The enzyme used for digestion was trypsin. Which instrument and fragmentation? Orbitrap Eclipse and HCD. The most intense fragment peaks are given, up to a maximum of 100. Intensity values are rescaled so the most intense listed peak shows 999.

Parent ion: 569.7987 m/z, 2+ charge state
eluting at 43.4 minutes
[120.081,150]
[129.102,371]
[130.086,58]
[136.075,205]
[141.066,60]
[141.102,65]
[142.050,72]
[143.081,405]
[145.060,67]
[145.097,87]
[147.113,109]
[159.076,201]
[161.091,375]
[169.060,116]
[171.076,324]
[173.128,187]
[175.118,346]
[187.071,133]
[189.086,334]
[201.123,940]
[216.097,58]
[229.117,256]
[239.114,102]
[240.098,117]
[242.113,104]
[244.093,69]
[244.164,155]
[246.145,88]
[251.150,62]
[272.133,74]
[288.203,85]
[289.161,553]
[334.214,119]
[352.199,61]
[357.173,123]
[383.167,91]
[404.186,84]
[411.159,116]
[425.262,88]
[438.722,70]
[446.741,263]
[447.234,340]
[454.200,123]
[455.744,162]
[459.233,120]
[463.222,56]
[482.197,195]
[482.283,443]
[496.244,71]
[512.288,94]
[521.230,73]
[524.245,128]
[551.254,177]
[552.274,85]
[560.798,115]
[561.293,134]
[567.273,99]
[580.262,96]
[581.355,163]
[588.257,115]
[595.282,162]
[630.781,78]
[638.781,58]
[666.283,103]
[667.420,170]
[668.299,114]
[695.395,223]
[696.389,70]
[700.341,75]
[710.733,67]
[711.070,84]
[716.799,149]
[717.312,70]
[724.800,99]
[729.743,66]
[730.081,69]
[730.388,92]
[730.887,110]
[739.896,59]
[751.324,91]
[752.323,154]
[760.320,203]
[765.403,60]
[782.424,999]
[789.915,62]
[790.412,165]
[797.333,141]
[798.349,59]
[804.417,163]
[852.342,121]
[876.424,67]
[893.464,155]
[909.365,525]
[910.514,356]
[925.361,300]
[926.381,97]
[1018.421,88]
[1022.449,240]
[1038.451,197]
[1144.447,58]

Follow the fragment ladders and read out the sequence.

From precursor m/z 569.7987 and charge 2+, the neutral mass comes to 1137.583 Da.

y series, C-terminal residue first, counted from water plus a proton (19.018):
y1 175.118: +156.100 = R
y2 288.203: +113.085 = L/I
y3 425.262: +137.059 = H
y4 482.283: +57.021 = G
y5 581.355: +99.072 = V
y6 695.395: +114.040 = N
y7 782.424: +87.029 = S
Last y ion to whole peptide (MH+): 356.17 = residues left unassigned

b ladder from the N-terminus, baseline proton = 1.007:
b2 229.117: +228.110 = a gap that fits D + L/I, or E + V, or M + P (order open)
b3 357.173: +128.056 = Q

Together the steps give [228.110]QSNVGHLR, with each open stretch written as its mass. I and L are not distinguished.

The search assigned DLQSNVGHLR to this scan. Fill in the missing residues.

228.110: DL, 228.111 by calculation
Whole peptide: calculated 1137.589 Da, measured 1137.583.

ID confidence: 99%
Peak annotations:
175.118,y1
288.203,y2
425.262,y3
482.283,y4
581.355,y5
695.395,y6
782.424,y7
455.744,y8^2
512.288,y9^2
229.117,b2
357.173,b3
765.403,y7-NH3
893.464,y8-NH3
446.741,y8-H2O^2
447.234,y8-NH3^2
201.123,a2
560.798,p-H2O^2
561.293,p-NH3^2